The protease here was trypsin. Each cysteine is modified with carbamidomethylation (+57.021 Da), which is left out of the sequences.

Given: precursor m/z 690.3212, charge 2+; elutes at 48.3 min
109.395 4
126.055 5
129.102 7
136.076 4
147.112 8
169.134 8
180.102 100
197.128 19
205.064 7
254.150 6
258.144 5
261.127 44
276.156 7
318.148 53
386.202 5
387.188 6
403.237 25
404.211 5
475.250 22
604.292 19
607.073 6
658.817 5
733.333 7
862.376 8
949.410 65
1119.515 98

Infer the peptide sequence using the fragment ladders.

The neutral mass calculated from the precursor m/z 690.3212 and charge 2+ is 1378.628 Da.

The y ladder begins at 19.018 (water plus a proton) and is read from the C-terminus:
y1 147.112: +128.094 = K
y2 276.156: +129.044 = E
y3 404.211: +128.055 = Q
y4 475.250: +71.039 = A
y5 604.292: +129.042 = E
y6 733.333: +129.041 = E
y7 862.376: +129.043 = E
y8 949.410: +87.034 = S
y10 1119.515: +170.105 = maybe A + V, or G + L/I; order not shown
MH+ exceeds the last y ion by 260.12, corresponding to maybe L/I + M(+15.99), or P + Y; order not shown

b series, reading in from the N-terminus, initial value a proton (1.007):
b2 261.127: +260.120 = maybe L/I + M(+15.99), or P + Y; order not shown
b3 318.148: +57.021 = G

Joining the ladders at b 318.148 and y 949.410: 113.08 = L/I

Reading, N- to C-terminus: [260.120 Da]GLSEEEAQEK (unresolved stretches are given as masses). I and L are not distinguished.

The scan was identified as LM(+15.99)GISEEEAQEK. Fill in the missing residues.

LM(+15.99) weighs 260.119, for the gap of 260.120.
Calculated mass 1378.629 Da; observed 1378.628 Da.

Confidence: very high, 99%
Labelled peaks: y(10)+ (1119.52) | y(8)+ (949.41) | b(3)+ (318.15) | b(2)+ (261.13) | y(4)+ (475.25) | b(2)-CH4SO+ (197.13) | y(5)+ (604.29) | y(1)+ (147.11) | y(7)+ (862.38) | y(2)+ (276.16) | y(1)-H2O+ (129.10) | internal-M(+15.99)G (205.06) | y(6)+ (733.33) | b(3)-CH4SO+ (254.15) | y(3)-NH3+ (387.19) | y(2)-H2O+ (258.14) | y(3)-H2O+ (386.20) | y(3)+ (404.21)